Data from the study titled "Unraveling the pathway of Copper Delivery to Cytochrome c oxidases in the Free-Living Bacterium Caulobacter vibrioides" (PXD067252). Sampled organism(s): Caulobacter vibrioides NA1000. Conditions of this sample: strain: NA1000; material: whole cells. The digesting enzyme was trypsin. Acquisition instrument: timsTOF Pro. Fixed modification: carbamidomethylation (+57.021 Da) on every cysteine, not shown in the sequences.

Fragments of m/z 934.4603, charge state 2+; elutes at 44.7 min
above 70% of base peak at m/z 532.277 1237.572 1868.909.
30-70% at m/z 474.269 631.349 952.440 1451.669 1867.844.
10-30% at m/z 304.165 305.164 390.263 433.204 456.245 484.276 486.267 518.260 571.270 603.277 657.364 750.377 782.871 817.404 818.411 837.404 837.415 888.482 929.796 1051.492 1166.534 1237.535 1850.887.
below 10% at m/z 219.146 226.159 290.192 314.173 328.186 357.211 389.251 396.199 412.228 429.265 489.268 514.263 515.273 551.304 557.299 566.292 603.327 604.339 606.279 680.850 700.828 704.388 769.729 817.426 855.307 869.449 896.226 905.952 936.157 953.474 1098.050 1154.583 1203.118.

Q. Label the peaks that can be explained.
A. a2 at 219.146; b3 at 304.165; internal-LDV at 328.186; y4 at 474.269; b5-H2O at 514.263; b5 at 532.277; b6 at 631.349; y6 at 750.377; y14^2 at 782.871; b8 at 817.404; y7 at 837.415; y8 at 952.440; y9 at 1051.492; y10 at 1166.534; y11 at 1237.572; y13 at 1451.669

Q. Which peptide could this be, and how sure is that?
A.
#1 VFGLDVADVDSFEAVER (prob. 99%)

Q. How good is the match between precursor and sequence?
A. From the calculated m/z, 934.4573, an error of +3.3 ppm follows.

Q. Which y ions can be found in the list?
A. y4, y6, y7, y8, y9, y10, y11, y13 and y14.